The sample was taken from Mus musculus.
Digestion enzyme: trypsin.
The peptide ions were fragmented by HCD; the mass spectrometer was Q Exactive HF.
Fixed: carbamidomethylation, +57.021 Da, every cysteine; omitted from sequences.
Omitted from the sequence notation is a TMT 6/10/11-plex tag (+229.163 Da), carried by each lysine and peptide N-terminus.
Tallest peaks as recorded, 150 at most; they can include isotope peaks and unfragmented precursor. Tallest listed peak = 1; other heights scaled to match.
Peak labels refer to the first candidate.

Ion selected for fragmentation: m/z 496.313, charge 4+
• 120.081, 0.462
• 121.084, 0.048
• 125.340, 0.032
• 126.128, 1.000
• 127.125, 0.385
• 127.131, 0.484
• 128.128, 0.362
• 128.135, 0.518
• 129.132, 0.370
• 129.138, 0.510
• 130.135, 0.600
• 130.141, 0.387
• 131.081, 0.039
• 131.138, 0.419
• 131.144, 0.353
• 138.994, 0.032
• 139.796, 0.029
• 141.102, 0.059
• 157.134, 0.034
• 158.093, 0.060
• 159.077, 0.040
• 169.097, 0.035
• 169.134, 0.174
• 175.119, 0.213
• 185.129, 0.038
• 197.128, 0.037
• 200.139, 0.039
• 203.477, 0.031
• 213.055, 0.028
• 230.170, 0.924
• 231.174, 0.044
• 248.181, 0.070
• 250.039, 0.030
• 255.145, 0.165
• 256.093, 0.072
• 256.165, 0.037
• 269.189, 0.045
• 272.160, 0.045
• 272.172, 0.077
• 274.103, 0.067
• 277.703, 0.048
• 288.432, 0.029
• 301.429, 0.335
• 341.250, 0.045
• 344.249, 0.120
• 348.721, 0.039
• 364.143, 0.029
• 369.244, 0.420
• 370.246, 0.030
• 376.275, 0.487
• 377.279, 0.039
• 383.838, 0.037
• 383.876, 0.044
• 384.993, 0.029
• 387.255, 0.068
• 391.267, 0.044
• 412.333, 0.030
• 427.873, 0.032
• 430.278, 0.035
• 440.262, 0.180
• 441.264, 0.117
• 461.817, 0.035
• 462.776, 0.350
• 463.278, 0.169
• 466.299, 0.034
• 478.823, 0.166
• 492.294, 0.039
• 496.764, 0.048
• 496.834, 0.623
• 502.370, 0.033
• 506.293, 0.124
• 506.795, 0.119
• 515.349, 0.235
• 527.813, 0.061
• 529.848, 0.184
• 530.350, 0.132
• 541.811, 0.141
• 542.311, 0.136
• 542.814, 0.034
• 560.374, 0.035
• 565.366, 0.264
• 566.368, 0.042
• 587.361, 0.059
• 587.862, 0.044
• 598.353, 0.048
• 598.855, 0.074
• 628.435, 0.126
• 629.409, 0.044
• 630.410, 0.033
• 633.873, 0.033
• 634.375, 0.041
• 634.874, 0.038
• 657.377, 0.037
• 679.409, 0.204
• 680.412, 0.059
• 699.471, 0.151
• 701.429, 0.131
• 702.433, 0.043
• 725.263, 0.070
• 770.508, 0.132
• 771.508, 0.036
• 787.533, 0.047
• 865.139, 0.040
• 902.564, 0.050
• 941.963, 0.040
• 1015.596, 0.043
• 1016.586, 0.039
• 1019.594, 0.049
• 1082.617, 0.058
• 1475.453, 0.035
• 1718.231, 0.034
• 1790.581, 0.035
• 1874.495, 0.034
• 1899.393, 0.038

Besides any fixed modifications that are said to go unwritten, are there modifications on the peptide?
The answer is no.

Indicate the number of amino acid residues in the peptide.
14 residues long.

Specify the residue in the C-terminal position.
That is lysine (K).

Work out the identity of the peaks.
126.128 reporter ion, 230.170 intact tag, 130.135 reporter ion, 128.135 reporter ion, 129.138 reporter ion, 376.275 y1, 127.131 reporter ion, 131.138 reporter ion, 130.141 reporter ion, 127.125 reporter ion, 129.132 reporter ion, 128.128 reporter ion, 131.144 reporter ion, 462.776 b6^2+, 565.366 b3-NH3, 515.349 y2-NH3, 679.409 b4-NH3, 529.848 y8^2+, 463.278 b6^2+ isotope, 699.471 y4-NH3, 541.811 b8^2+, 542.311 b8^2+ isotope, 530.350 y8^2+ isotope, 770.508 y5-NH3, 628.435 y3-NH3, 506.293 b7^2+, 506.795 b7^2+ isotope, 256.093 DSA-H2O internal, 274.103 DSA internal, 680.412 b4-NH3 isotope, 587.361 y9^2+, 1082.617 b8, 598.353 b9^2+, 787.533 y5, 272.160 SAL internal, 231.174 intact tag isotope, 587.862 y9^2+ isotope, 566.368 b3-NH3 isotope, 634.375 b10^2+ isotope, 377.279 y1 isotope, 348.721 b4^2+, 634.874 b10^2+ 2nd isotope, 256.165 ALA internal, 771.508 y5-NH3 isotope, 466.299 b2-NH3, 542.814 b8^2+ 2nd isotope, 633.873 b10^2+

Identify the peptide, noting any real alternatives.
RPVNLDSALAALRK, probability 99%

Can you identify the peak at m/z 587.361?
m/z 587.361 corresponds to y9^2+, i.e. the last 9 residues (DSALAALRK), charge 2+.

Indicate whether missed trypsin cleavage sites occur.
Missed cleavage count: 1; located after R13.

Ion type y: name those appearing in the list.
y1, y5, y8 and y9.